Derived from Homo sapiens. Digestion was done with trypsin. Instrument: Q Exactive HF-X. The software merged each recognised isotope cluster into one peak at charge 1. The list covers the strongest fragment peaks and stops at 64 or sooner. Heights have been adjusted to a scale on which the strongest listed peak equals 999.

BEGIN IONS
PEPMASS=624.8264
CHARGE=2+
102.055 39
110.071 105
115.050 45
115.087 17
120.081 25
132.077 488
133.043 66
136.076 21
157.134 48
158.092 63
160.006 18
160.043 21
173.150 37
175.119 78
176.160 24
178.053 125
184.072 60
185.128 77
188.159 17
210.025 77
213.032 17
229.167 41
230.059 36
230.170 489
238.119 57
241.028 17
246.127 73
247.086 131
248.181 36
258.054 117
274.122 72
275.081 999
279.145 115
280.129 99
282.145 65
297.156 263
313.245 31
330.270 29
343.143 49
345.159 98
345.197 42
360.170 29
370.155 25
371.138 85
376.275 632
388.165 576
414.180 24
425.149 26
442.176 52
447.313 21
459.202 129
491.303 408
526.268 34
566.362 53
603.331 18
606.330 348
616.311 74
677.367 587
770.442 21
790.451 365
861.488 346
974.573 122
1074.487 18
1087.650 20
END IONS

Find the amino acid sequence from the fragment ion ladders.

Precursor neutral mass is 1247.638 Da (m/z 624.8264, charge state 2+).

y ladder (C-terminus first), start = water + proton (19.018):
y1 376.275: +357.257 = K(+229.16)
y2 491.303: +115.028 = D
y3 606.330: +115.027 = D
y4 677.367: +71.037 = A
y5 790.451: +113.084 = L/I
y6 861.488: +71.037 = A
y7 974.573: +113.085 = L/I
Subtract the last y ion from the whole peptide (MH+): 274.07 = a gap that may be C(+57.02) + N (this step gives no order)

b series read N-terminus first; origin at a proton (1.007):
b2 275.081: +274.074 = a gap that may be C(+57.02) + N (this step gives no order)
b3 388.165: +113.084 = L/I
b4 459.202: +71.037 = A

These singly charged ions give only part of the sequence: <274.074>LALADDK(tmt). Mass does not tell L from I, so L stands for either.

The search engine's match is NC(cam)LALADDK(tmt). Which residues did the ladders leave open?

274.074: NC(cam), 274.074 by calculation
Peptide mass: 1247.638 Da (calculated).

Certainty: 0.99
Annotation: y1 (376.275) | y2 (491.303) | y3 (606.330) | y4 (677.367) | y5 (790.451) | y6 (861.488) | y7 (974.573) | b2 (275.081) | b3 (388.165) | b4 (459.202) | b2-NH3 (258.054) | b3-H2O (370.155) | b3-NH3 (371.138) | b4-NH3 (442.176) | a2 (247.086) | a3 (360.170) | precursor-NH3++ (616.311) | internal LA-CO (157.134) | internal LA (185.128) | internal C(cam)L-CO (246.127) | internal C(cam)L (274.122) | internal C(cam)LA (345.159) | imm C(cam) (133.043) | intact tag (230.170)